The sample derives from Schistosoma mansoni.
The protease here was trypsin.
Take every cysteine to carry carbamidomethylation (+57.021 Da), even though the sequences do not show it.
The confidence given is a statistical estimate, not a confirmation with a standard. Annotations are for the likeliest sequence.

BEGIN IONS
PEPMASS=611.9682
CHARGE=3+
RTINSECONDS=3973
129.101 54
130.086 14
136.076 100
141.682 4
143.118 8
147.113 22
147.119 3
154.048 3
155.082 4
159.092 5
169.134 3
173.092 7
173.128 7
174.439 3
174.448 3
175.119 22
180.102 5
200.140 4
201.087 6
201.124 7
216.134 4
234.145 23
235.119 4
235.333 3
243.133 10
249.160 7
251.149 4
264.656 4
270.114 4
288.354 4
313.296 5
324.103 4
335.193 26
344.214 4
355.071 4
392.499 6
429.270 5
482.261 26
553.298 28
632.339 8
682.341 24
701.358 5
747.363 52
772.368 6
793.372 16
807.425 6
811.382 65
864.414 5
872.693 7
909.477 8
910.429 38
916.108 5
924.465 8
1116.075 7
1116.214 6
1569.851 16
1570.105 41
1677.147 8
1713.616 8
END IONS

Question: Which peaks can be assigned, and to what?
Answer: y(1) 147.113; y(2) 234.145; y(3) 335.193; y(4) 482.261; y(5) 553.298; y(6) 682.341; y(7) 811.382; y(8) 924.465; b(5) 632.339; b(6) 747.363; b(7) 910.429; y(1)-H2O 129.101; y(1)-NH3 130.086; y(2)-H2O 216.134; y(3)-H2O 2+ 159.092; y(7)-H2O 793.372; int EA-CO 173.092; int EA 201.087; int EL 243.133; Imm-Y 136.076

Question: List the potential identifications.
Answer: KNFELDYLEEAFTSK
Conf.: 99%